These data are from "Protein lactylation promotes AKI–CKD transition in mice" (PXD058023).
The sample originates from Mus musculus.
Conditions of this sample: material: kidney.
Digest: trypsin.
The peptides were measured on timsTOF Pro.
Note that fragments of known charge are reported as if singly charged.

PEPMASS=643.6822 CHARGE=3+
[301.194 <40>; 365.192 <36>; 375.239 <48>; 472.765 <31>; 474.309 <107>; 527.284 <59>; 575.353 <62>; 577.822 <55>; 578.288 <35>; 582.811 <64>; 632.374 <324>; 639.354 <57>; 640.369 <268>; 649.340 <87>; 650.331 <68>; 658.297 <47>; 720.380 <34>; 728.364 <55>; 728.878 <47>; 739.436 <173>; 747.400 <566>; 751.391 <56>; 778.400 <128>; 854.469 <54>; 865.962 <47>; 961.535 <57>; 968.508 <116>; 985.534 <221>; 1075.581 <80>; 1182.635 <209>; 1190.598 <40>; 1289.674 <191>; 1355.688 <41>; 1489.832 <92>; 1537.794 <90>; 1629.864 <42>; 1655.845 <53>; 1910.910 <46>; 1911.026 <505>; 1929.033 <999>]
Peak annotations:
- y3, 375.239
- y4, 474.309
- y5, 575.353
- y6, 632.374
- y7, 747.400
- y8, 961.535
- y9, 1075.581
- y10, 1190.598
- y11, 1289.674
- b5, 527.284
- b6, 640.369
- b7, 739.436
- b8, 854.469
- b9, 968.508
- b10, 1182.635
- b11++, 649.340
- b13++, 728.364
- b15, 1655.845
- y7-H2O++, 365.192
- y8-NH3++, 472.765
- b10-H2O++, 582.811
- b14-NH3, 1537.794
- precursor, 1929.033
Proposed sequence: KATPEIVDNK(hib)DGTVTVR (prob. 90%)
Mods: hydroxyisobutyrylation on K10
Elemental formula: C82H141N23O30
Calculated monoisotopic mass: 1928.0215 Da
Precursor mass error: +1.7 ppm
Explained intensity: 71%
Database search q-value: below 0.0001
Species: Mus musculus
Observed mass: 1928.025 Da